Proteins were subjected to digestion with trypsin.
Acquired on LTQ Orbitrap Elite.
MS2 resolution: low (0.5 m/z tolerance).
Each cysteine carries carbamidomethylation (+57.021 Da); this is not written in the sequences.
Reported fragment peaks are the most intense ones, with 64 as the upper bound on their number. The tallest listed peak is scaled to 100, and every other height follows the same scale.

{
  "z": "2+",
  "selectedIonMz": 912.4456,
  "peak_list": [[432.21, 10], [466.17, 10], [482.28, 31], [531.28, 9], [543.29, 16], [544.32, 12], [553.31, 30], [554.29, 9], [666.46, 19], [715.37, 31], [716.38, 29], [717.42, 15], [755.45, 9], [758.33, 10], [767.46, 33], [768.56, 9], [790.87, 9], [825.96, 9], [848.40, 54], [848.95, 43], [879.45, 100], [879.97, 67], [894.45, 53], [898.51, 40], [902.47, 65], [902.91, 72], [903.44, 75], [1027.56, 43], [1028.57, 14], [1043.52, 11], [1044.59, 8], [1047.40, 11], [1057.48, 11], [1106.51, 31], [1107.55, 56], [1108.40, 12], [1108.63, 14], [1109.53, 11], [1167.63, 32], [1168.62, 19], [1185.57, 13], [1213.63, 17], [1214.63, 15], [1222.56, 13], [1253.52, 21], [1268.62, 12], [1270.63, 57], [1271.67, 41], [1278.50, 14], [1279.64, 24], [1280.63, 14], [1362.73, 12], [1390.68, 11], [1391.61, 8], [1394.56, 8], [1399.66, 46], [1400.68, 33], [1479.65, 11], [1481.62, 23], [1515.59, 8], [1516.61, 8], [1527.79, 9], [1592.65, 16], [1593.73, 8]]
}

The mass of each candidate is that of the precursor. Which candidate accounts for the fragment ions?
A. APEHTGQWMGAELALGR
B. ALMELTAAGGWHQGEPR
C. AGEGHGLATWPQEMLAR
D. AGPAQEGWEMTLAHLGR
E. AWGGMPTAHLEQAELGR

The answer is D. Matched ions (b and y): 2 for A, 0 for B, 2 for C, 14 for D and 4 for E.

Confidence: almost certain, 99%
Ion assignments:
- y4, 482.28
- y5, 553.31
- b6, 554.29
- y6, 666.46
- y7, 767.46
- y7 isotope, 768.56
- y15++, 848.40
- y8, 898.51
- p-H2O++, 903.44
- y9, 1027.56
- y9 isotope, 1028.57
- b10, 1057.48
- y10, 1213.63
- y10 isotope, 1214.63
- b12-H2O, 1253.52
- y11, 1270.63
- y11 isotope, 1271.67
- y12, 1399.66
- y12 isotope, 1400.68
- b14, 1479.65
- y13, 1527.79
- b15, 1592.65
- b15 isotope, 1593.73